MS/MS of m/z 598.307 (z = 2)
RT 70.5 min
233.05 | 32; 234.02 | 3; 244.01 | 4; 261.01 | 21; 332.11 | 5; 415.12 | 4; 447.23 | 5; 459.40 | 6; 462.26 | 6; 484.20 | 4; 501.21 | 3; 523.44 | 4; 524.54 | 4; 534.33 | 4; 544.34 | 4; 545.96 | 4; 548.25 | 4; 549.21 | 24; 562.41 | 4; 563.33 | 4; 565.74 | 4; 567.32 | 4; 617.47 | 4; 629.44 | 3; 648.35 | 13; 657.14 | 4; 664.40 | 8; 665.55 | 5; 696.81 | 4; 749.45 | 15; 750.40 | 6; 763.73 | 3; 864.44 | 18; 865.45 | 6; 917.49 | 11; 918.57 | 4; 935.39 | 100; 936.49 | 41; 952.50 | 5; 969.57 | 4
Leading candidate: FIADTVSSMPK, very strong
Calculated mass: 1194.5955 Da
Bonds covered: 7 of 10
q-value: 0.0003
Stretches of unproven order: F1-I2, S8-M9, P10-K11
Annotated peaks: y4 462.26, y5 549.21, y6 648.35, y7 749.45, y8 864.44, y9 935.39, b2 261.01, b3 332.11, b4 447.23, b5 548.25, b9 952.50, y9-18 917.49, b6-18 629.44, a2 233.05, y7 iso1 750.40, y8 iso1 865.45, y9 iso1 936.49

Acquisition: Species in the dataset: Triticum aestivum and [Pennisetum] glaucum subsp. monodii. Recorded for this sample: extract: total protein, SDS-PAGE pre-fractionated, in-gel tryptic digest. The proteins were cleaved with trypsin. Setup: LTQ Orbitrap Elite, CID. Expect fragment mass errors of up to 0.5 m/z.